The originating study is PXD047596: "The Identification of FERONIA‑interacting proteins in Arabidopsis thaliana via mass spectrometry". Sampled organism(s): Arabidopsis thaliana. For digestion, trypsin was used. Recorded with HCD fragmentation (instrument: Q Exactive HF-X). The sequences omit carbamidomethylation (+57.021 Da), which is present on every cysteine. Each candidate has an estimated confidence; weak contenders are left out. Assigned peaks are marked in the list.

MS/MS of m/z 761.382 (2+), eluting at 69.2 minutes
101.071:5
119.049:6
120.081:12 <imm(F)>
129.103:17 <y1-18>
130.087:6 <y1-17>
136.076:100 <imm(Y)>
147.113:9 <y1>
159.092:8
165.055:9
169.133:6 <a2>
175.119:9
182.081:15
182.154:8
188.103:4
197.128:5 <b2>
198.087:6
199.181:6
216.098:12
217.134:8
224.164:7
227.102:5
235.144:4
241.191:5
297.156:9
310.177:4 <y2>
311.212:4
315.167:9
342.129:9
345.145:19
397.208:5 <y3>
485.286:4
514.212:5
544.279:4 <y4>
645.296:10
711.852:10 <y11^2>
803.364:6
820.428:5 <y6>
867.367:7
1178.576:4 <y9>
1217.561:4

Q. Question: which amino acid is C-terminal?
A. It is lysine (K).

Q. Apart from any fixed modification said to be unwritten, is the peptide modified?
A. None.

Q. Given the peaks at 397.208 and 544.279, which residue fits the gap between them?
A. The gap equals 147.071 and corresponds to phenylalanine (F), which has a residue mass of 147.068.

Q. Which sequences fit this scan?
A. VPFDDKYLFSYK (firm, 99%)

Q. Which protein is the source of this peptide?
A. (thale cress) hypothetical protein (AT9943_LOCUS3214, A0A7G2E0W2), residues 396 to 407 (shared; other genes: 4).